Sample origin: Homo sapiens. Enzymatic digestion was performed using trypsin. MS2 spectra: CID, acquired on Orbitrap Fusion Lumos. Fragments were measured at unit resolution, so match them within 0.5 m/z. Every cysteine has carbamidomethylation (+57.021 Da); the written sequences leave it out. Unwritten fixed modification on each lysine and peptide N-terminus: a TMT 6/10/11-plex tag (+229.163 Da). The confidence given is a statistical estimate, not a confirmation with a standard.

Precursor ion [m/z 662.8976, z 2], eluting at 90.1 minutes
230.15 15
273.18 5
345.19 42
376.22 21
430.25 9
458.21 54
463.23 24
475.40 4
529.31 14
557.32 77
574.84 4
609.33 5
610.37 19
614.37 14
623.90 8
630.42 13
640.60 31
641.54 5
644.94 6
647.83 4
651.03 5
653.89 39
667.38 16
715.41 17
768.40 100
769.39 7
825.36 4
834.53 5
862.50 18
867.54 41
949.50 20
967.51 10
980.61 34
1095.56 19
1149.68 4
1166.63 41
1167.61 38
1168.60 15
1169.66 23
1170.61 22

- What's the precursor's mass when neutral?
  1323.781 Da [(m/z − 1.00728) × 2].

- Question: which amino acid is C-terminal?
  K (lysine).

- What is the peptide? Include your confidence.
  * DLVTGFSK - almost certain

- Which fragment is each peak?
  345.19: b1
376.22: y1
430.25: a2
458.21: b2
463.23: y2
529.31: a3
557.32: b3
610.37: y3
630.42: a4
653.89: precursor-H2O 2+
667.38: y4
715.41: b5
768.40: y5
769.39: y5 M+1
834.53: a6
862.50: b6
867.54: y6
949.50: b7
980.61: y7

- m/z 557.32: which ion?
  It is b3 at m/z 557.32: the first 3 residues (DLV), charge 1+.

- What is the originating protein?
  U11/U12 small nuclear ribonucleoprotein 35 kDa protein (SNRNP35, Q16560), residues 85 to 92.

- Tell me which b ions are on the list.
  b1, b2, b3, b5, b6 and b7.

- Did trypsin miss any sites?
  No missed cleavages.